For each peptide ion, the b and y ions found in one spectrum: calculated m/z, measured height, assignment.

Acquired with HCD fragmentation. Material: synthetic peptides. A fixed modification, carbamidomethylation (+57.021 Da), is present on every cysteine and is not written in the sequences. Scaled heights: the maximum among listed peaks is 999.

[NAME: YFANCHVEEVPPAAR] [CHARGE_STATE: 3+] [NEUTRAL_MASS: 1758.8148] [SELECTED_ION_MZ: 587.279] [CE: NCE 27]
(175.119, 19) y1
(207.627, 8) y4²⁺
(246.156, 6) y2
(256.153, 254) y5²⁺
(305.687, 4) y6²⁺
(311.139, 157) b2
(317.193, 5) y3
(382.176, 25) b3
(397.158, 11) b6²⁺
(414.246, 107) y4
(446.692, 8) b7²⁺
(496.219, 5) b4
(511.213, 35) b8²⁺
(511.299, 540) y5
(552.793, 57) y10²⁺
(575.735, 112) b9²⁺
(610.367, 58) y6
(625.269, 27) b10²⁺
(632.809, 60) y11²⁺
(656.250, 4) b5
(673.795, 5) b11²⁺
(689.830, 124) y12²⁺
(725.349, 999) y13²⁺
(739.410, 57) y7
(793.309, 16) b6
(798.883, 311) y14²⁺
(868.452, 119) y8
(892.377, 15) b7
(967.521, 49) y9
(1021.420, 9) b8
(1104.580, 14) y10
(1150.462, 74) b9
(1249.531, 59) b10

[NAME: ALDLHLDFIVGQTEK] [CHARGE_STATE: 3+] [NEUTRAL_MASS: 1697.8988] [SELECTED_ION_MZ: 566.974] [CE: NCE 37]
(147.113, 209) y1
(185.128, 118) b2
(276.155, 158) y2
(300.155, 79) b3
(377.203, 341) y3
(461.256, 24) y8²⁺
(505.262, 100) y4
(550.298, 233) b5
(562.283, 999) y5
(643.841, 85) y11²⁺
(661.352, 920) y6
(663.382, 161) b6
(774.436, 101) y7
(778.409, 529) b7
(921.504, 78) y8
(925.478, 528) b8
(1036.531, 165) y9
(1038.562, 93) b9
(1149.615, 145) y10

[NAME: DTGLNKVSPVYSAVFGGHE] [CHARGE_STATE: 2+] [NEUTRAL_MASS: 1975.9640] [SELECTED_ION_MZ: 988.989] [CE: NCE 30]
(217.082, 50) b2
(274.103, 167) b3
(285.119, 504) y2
(342.141, 227) y3
(387.187, 233) b4
(399.162, 540) y4
(501.230, 269) b5
(546.231, 887) y5
(587.809, 25) b11²⁺
(629.325, 258) b6
(631.325, 42) b12²⁺
(645.299, 258) y6
(716.336, 218) y7
(728.394, 933) b7
(738.878, 183) y14²⁺
(795.899, 150) y15²⁺
(803.368, 313) y8
(815.426, 453) b8
(852.441, 41) y16²⁺
(880.952, 107) y17²⁺
(915.463, 186) b18²⁺
(931.476, 322) y18²⁺
(966.432, 319) y9
(1011.547, 117) b10
(1065.500, 38) y10
(1162.553, 705) y11
(1174.610, 90) b11
(1249.585, 999) y12
(1332.679, 39) b13
(1348.653, 375) y13
(1431.748, 48) b14
(1476.748, 59) y14

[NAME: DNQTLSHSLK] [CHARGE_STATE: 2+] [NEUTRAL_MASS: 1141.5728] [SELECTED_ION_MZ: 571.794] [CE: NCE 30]
(147.113, 229) y1
(230.077, 248) b2
(260.197, 64) y2
(347.229, 179) y3
(358.136, 144) b3
(457.259, 123) y8²⁺
(459.183, 89) b4
(484.288, 145) y4
(514.280, 240) y9²⁺
(571.320, 999) y5
(659.299, 16) b6
(684.404, 386) y6
(785.452, 852) y7
(796.358, 24) b7
(883.390, 41) b8
(913.510, 154) y8
(996.474, 82) b9

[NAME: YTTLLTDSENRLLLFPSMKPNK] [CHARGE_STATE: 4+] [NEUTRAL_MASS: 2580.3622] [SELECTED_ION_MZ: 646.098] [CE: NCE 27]
(147.113, 184) y1
(265.118, 258) b2
(358.208, 165) y3
(401.218, 659) y7²⁺
(474.752, 219) y8²⁺
(531.294, 253) y9²⁺
(591.994, 143) y15³⁺
(630.336, 153) y16³⁺
(664.019, 413) y17³⁺
(701.714, 403) y18³⁺
(704.376, 244) y6
(739.408, 311) y19³⁺
(760.901, 166) b13²⁺
(773.091, 280) y20³⁺
(801.429, 999) y7
(817.443, 200) b14²⁺
(887.488, 130) y15²⁺
(890.978, 131) b15²⁺
(948.497, 187) y8
(995.525, 362) y17²⁺
(1052.067, 276) y18²⁺
(1061.581, 206) y9

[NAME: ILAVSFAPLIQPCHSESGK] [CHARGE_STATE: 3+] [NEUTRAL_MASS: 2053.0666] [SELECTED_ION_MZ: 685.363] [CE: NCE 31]
(147.113, 98) y1
(204.134, 59) y2
(227.175, 999) b2
(291.166, 97) y3
(298.213, 578) b3
(397.281, 37) b4
(420.209, 31) y4
(451.195, 62) y8²⁺
(507.241, 109) y5
(571.767, 60) y10²⁺
(628.309, 31) y11²⁺
(644.300, 94) y6
(676.835, 953) y12²⁺
(702.419, 21) b7
(712.354, 192) y13²⁺
(785.888, 64) y14²⁺
(799.471, 33) b8
(804.331, 36) y7
(829.404, 180) y15²⁺
(878.938, 57) y16²⁺
(882.461, 33) b16²⁺
(901.383, 908) y8
(914.457, 81) y17²⁺
(1029.442, 167) y9
(1142.526, 164) y10
(1255.610, 48) y11
(1352.663, 500) y12
(1423.700, 70) y13